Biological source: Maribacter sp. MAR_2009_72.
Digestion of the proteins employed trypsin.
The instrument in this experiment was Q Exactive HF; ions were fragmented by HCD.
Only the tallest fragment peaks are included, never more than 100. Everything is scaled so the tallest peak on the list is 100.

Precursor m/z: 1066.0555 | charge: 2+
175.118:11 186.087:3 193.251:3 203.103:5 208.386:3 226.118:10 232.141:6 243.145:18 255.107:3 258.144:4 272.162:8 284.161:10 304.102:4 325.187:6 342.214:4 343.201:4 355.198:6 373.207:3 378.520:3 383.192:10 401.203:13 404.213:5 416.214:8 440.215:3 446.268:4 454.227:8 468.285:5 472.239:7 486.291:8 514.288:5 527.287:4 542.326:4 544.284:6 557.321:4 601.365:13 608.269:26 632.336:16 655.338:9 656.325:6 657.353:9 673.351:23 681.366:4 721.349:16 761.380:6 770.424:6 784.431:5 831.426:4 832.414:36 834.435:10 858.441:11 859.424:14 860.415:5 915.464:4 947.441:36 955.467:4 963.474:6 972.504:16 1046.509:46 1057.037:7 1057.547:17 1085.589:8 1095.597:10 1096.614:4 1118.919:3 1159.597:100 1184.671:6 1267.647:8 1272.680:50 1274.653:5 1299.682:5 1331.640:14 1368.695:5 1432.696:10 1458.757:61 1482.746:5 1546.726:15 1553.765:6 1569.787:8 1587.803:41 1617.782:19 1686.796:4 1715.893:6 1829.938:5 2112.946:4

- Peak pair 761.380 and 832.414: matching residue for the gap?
  The gap comes to 71.034. The residue that fits is alanine (A), residue mass 71.037.

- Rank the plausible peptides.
  TTVNKEWLLVDAEGETLGR
Assignment confidence: confident

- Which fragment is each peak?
  y1 +R 175.12 | y2 +G 232.14 | y4 +TL 446.27 | y6 +GE 632.34 | y7 +E 761.38 | y8 +A 832.41 | y9 +D 947.44 | y10 +V 1046.51 | y11 +L 1159.60 | y12 +L 1272.68 | y13 +W 1458.76 | y14 +E 1587.80 | y15 +K 1715.89 | y15++ 858.44 | y16 +N 1829.94 | y16++ 915.46 | b2 +TT 203.10 | b4 +VN 416.21 | b6 +KE 673.35 | b7 +W 859.42 | b8 +L 972.50 | b9 +L 1085.59 | b10 +V 1184.67 | b11 +D 1299.68 | y14-H2O 1569.79 | b3-H2O 284.16 | b5-NH3 527.29 | b6-H2O 655.34 | b6-NH3 656.33 | b13-NH3 1482.75 | parent-H2O++ 1057.04 | parent-NH3++ 1057.55 | internal NK 243.15 | internal KE 258.14 | internal TLG 272.16 | internal VNK 342.21
Likely interfering peptide: IETGIANTGDPVEIIGM(+15.99)GAEK (2+, m/z 1066.04): b4 401.20 | y4 404.21 | b5 514.29 | y6 608.27 | y7 721.35 | y8 834.44 | y9 963.47 | y14 1432.70 | y16 1617.78